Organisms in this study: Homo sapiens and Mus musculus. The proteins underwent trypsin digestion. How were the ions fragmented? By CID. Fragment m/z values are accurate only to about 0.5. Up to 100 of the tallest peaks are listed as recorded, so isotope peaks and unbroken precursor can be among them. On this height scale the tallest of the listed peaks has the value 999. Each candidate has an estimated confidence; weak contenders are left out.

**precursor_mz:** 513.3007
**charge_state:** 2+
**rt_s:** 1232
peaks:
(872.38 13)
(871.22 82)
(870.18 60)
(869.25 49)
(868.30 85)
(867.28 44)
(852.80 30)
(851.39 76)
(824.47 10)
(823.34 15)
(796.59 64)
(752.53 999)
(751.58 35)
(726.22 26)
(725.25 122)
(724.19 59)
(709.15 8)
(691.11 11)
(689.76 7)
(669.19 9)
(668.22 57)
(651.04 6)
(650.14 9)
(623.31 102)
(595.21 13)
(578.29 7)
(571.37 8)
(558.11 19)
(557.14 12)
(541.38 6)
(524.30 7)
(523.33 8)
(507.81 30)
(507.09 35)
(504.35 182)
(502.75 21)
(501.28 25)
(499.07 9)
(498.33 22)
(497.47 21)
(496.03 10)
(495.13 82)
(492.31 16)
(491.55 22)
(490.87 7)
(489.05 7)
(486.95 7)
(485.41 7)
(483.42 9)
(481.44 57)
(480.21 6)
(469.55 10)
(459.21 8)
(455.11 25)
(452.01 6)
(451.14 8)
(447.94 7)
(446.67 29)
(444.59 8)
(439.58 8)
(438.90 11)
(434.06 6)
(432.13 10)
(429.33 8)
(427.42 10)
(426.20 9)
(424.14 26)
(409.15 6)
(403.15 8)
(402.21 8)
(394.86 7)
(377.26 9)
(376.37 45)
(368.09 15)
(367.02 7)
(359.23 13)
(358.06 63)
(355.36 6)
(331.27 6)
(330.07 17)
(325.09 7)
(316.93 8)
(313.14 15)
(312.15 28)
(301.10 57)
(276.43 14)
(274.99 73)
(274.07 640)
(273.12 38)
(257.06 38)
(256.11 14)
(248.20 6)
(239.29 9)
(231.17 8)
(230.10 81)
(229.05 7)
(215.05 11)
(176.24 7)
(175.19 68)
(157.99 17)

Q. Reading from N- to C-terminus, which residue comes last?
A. It is arginine (R).

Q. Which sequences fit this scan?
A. (+229.16)-AGPPAEVR, 95%

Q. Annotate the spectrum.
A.
752.53  b6
274.07  y2
504.35  prec-H2O(2+)
725.25  y7
623.31  b5
851.39  b7
175.19  y1
358.06  b2
301.10  b1
668.22  y6
257.06  y2-NH3
273.12  a1
726.22  y7 iso1
455.11  b3
359.23  b2 iso1
669.19  y6 iso1